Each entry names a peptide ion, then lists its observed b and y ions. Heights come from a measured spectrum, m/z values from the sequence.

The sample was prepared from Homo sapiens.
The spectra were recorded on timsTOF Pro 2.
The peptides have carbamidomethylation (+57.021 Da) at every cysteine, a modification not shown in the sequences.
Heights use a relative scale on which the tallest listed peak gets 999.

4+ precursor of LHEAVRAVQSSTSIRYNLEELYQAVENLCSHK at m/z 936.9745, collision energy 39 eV
371.204 865 y3
379.684 891 y6^2
380.193 789 b3
546.301 604 b10^2
589.817 630 b11^2
593.288 744 y10^2
731.361 604 y12^2
758.361 375 y6
860.404 509 y14^2
887.404 414 y7
986.472 999 y8
1013.545 942 b18^2
1057.510 382 y9
1178.628 471 b11
1185.568 458 y10
1199.130 694 b21^2
1484.727 191 y25^2

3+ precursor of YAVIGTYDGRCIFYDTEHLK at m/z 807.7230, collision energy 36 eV
235.108 766 b2
334.176 270 b3
742.373 571 y6
905.436 503 y7
987.954 999 y16^2
1044.496 977 y17^2
1094.031 984 y18^2

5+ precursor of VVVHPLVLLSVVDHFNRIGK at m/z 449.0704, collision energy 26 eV
435.271 260 b4
636.346 999 y11^2
645.408 207 b6
692.888 468 y12^2
734.431 489 y6
749.430 287 y13^2
904.033 345 y16^2
986.517 383 y8

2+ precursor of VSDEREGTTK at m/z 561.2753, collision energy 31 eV
302.135 422 b3
431.177 999 b4
535.272 441 y5
587.278 567 b5
691.373 427 y6
716.321 819 b6
820.416 582 y7
975.438 209 b9
1022.475 262 y9